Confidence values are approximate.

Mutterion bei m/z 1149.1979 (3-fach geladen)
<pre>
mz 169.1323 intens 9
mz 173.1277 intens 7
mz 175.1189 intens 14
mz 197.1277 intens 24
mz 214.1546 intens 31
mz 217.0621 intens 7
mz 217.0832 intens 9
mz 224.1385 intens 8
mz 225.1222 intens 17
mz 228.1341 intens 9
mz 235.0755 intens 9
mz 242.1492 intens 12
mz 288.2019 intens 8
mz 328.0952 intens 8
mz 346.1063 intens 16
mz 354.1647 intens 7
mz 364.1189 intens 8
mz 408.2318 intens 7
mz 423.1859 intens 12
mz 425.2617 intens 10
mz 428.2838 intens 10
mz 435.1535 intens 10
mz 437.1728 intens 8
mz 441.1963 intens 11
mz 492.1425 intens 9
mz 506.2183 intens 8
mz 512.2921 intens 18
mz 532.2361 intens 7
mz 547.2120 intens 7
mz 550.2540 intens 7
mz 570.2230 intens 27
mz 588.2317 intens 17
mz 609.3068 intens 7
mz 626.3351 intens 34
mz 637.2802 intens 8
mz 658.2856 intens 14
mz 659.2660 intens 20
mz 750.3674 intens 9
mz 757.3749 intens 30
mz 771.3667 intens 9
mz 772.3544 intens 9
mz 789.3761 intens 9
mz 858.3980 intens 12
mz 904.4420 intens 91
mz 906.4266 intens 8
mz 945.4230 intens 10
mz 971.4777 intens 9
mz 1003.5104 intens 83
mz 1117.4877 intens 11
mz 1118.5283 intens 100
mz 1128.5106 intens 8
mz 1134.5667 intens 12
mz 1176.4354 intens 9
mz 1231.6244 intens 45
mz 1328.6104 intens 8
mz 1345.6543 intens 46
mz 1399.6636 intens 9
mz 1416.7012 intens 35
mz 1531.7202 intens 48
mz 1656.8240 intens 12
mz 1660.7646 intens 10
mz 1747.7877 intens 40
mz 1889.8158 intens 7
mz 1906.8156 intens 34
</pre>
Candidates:
#1 QIESM[Oxidation]AISLYGSEIC[Carbamidomethyl]SEDANLDVFMNSHIR | firm, 99%
Modifications: oxidation on M5 and carbamidomethylation on C15
Theoretical neutral mass: 3444.5636 Da
Mass error: +2.4 ppm
Cleavages seen: 17 of 29
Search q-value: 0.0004
From protein: Amine oxidase domain-containing protein (g.28406, A0A1B6GBZ3)
Order not fixed by the main ion series: Q1-I2, E3-I7, S8-C15
Matched peaks:
y9+: 1118.5283
y7+: 904.4420
y8+: 1003.5104
y13+: 1531.7202
y11+: 1345.6543
y10+: 1231.6244
y15+: 1747.7877
y12+: 1416.7012
y5+: 626.3351
a2+: 214.1546
y6+: 757.3749
b6-NH3+: 659.2660
y4+: 512.2921
b5-NH3+: 588.2317
b2-NH3+: 225.1222
int ESM[Oxidation]-H2O: 346.1063
y1+: 175.1189
b6-H2O+: 658.2856
b8-H2O+: 858.3980
b2+: 242.1492
b4-NH3+: 441.1963
int ESM[Oxidation]A: 435.1535
y16-H2O++: 945.4230
y14+: 1660.7646
y3+: 425.2617
b7+: 789.3761
int SM[Oxidation]: 235.0755
int ES: 217.0832
y12-NH3+: 1399.6636
b7-NH3+: 772.3544
b7-H2O+: 771.3667
int NL: 228.1341
b9-H2O+: 971.4777
b2-H2O+: 224.1385
int ESM[Oxidation]: 364.1189
y2+: 288.2019
int SM[Oxidation]-H2O: 217.0621
b3-NH3+: 354.1647
y16-H2O+: 1889.8158
y3-NH3+: 408.2318
y5-NH3+: 609.3068

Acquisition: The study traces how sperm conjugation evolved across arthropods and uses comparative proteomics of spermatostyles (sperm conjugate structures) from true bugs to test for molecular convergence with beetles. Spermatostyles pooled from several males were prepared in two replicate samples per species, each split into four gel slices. Recorded for this sample: organism: Cuerna striata; material: spermatostyles (pooled from several males); extract: SDS-PAGE gel slice, in-gel tryptic digest; fraction: gel slice 4. Proteins were digested with trypsin. Spectra were acquired on Orbitrap Fusion Lumos.